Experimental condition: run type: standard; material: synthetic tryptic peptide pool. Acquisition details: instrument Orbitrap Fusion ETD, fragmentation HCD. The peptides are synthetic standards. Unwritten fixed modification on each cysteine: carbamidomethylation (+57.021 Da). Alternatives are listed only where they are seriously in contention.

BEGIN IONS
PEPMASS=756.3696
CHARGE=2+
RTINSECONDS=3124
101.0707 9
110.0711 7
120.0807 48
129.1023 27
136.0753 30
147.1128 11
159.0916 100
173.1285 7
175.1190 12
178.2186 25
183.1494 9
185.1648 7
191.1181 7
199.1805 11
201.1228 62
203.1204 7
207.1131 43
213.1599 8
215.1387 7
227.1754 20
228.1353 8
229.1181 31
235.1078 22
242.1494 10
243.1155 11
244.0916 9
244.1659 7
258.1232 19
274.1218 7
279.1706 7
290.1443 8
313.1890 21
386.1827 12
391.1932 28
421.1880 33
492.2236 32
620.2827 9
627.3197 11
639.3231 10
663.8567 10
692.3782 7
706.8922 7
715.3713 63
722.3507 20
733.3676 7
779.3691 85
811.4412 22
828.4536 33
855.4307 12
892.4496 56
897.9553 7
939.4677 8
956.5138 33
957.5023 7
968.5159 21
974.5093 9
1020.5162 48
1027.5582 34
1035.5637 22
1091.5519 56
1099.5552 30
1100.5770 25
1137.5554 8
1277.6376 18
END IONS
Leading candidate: SFWAQLGM[+15.9949]ALTRD
Assignment confidence: confident
Close rivals: n/a
Modifications: oxidation on M8; Molecular formula: C67H102N18O20S; Theoretical neutral mass: 1510.7238 Da; Precursor mass error: +0.5 ppm; Matched intensity: 62%; Cleavages seen: 8 of 12
Fragment annotation: 159.0916 is W immonium; 779.3691 is y7; 715.3713 is y7-CH4SO; 1091.5519 is y10; 892.4496 is y8; 1020.5162 is y9; 120.0807 is F immonium; 207.1131 is a2; 1027.5582 is y10-CH4SO; 421.1880 is b3; 956.5138 is y9-CH4SO; 828.4536 is y8-CH4SO; 492.2236 is b4; 391.1932 is y3; 235.1078 is b2; 313.1890 is int AQL; 722.3507 is y6; 258.1232 is int WA; 1277.6376 is y11; 386.1827 is int WAQ; 639.3231 is y11++; 242.1494 is int QL; 101.0707 is Q immonium; 620.2827 is b5; 290.1443 is y2; 957.5023 is y9-CH4SO M+1; 733.3676 is b6; 215.1387 is int LT